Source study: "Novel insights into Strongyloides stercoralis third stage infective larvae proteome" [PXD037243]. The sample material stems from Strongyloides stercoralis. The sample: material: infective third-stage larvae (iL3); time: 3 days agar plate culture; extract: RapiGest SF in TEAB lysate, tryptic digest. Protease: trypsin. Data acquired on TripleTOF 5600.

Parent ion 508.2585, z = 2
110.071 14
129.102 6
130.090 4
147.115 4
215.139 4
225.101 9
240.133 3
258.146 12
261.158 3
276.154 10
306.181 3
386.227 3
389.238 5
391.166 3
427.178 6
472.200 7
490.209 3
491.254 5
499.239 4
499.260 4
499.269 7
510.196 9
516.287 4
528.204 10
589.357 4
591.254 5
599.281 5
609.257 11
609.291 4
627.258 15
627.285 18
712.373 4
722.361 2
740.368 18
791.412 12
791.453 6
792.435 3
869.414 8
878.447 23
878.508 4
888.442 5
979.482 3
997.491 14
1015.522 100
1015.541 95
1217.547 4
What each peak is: 147.115 [y1 +K] | 276.154 [y2 +E] | 389.238 [y3 +I] | 589.357 [y5 +TV] | 791.412 [y7 +SD] | 878.447 [y8 +S] | 225.101 [b2 +HS] | 528.204 [b5 +SDT] | 627.285 [b6 +V] | 740.368 [b7 +I] | 869.414 [b8 +E] | 129.102 [y1-H2O] | 258.146 [y2-H2O] | 510.196 [b5-H2O] | 609.257 [b6-H2O] | 722.361 [b7-H2O] | 599.281 [a6] | 499.260 [precursor-H2O 2+] | 110.071 [imm. H]
Possible identities:
1. HSSDTVIEK | 0.99
Modified residues: none; Molecular formula: C42H70N12O17; Precursor mass error: +4.2 ppm; Cleavages seen: 7 of 8; Neutral mass: 1014.502 Da